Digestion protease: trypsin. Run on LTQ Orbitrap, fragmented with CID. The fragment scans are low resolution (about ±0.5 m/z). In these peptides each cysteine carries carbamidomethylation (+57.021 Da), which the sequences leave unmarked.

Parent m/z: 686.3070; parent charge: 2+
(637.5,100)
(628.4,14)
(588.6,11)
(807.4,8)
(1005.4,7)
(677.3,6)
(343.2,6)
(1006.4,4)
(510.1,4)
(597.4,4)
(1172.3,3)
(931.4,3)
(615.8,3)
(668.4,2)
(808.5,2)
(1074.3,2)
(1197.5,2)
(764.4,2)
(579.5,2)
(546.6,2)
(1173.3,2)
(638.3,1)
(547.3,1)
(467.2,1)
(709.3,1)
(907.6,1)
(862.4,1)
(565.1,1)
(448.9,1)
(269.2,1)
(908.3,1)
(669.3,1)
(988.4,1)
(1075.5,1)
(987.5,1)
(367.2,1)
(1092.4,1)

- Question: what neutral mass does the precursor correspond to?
  Neutral mass = 2 × (m/z − 1.00728) = 1370.599 Da.

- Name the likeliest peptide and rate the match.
  AKS[+79.9663]PTPSLS[+79.9663]PAR - confident

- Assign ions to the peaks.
  b3-H3PO4 (269.2), y3 (343.2), b5-H3PO4 (467.2), y4 (510.1), precursor-H3PO4++ (637.5), precursor-H2O++ (677.3), y7-H3PO4 (709.3), b8-H3PO4 (764.4), y7 (807.4), y7 M+1 (808.5), b8 (862.4), b9-H3PO4 (931.4), y9 (1005.4), y9 M+1 (1006.4), y10 (1172.3), y10 M+1 (1173.3), b11 (1197.5)

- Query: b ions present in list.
  b8 and b11.

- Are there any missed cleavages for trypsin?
  1 altogether: after K2.

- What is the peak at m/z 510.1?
  m/z: 510.1 | Ion: y4 | Description: the last 4 residues (SPAR), charge 1+

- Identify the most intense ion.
  m/z 637.5, ion precursor-H3PO4++, the whole peptide after loss of phosphoric acid.